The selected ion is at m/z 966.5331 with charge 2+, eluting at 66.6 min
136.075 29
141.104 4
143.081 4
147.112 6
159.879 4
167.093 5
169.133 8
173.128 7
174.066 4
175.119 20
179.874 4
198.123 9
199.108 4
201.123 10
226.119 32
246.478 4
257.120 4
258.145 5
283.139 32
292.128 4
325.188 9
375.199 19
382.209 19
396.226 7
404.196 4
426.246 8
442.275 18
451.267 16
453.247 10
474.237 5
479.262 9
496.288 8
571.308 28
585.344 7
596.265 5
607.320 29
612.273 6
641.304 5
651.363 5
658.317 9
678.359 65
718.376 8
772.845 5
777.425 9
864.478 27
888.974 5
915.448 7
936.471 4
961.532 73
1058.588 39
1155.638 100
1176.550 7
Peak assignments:
* 147.112 = y1
* 571.308 = y5
* 864.478 = y8
* 961.532 = y9
* 1058.588 = y10
* 1155.638 = y11
* 226.119 = b2
* 283.139 = b3
* 479.262 = b5
* 607.320 = b6
* 678.359 = b7
* 777.425 = b8
* 198.123 = a2
* 451.267 = a5
* 199.108 = int PT
* 325.188 = int PVQ
* 382.209 = int GPVQ
* 396.226 = int PVQA
Proposed peptides:
#1 [Carbamidomethyl]-PAGPVQAVPPPPPVPTEPK, moderate

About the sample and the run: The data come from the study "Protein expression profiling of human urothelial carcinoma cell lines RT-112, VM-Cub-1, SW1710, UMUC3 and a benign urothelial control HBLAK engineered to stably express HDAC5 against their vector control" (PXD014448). Sample origin: Homo sapiens. Sample details: strain: UM-UC-3; material: cultured cells; genotype: empty vector control; health: urothelial carcinoma; medium: DMEM GlutaMAX with 10% fetal calf serum. Proteins were cut into peptides with trypsin. Precursors were fragmented using HCD; instrument: Q Exactive.